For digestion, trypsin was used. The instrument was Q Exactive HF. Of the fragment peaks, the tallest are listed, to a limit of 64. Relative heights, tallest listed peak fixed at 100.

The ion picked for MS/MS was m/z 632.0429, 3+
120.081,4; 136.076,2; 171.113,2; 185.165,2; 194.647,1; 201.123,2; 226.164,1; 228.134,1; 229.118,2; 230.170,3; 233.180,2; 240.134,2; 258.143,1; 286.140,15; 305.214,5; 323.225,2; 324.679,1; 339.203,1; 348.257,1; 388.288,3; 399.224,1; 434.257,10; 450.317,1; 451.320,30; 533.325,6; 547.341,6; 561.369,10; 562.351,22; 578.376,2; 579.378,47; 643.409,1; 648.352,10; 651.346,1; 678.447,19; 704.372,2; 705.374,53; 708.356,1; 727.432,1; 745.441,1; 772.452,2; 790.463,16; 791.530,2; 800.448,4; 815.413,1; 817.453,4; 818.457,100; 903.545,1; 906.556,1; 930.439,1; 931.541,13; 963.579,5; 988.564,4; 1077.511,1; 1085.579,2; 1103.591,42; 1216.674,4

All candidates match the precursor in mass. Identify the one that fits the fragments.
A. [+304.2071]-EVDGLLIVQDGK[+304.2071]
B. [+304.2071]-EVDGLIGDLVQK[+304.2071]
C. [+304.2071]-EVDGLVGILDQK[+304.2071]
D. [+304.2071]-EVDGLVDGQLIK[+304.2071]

Answer: B

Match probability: 99%
Peak labels:
- GL internal, 171.11
- DL-CO internal, 201.12
- y1 2+, 226.16
- VQ internal, 228.13
- DL internal, 229.12
- DGL internal, 286.14
- intact tag, 305.21
- DGLI internal, 399.22
- b1, 434.26
- y1, 451.32
- b2, 533.33
- y2-H2O, 561.37
- y2-NH3, 562.35
- y2, 579.38
- b3, 648.35
- y3, 678.45
- b4, 705.37
- a5, 790.46
- y4, 791.53
- b5-H2O, 800.45
- b5, 818.46
- a6, 903.55
- y5, 906.56
- b6, 931.54
- y6, 963.58
- b7, 988.56
- b8-H2O, 1085.58
- b8, 1103.59
- b9, 1216.67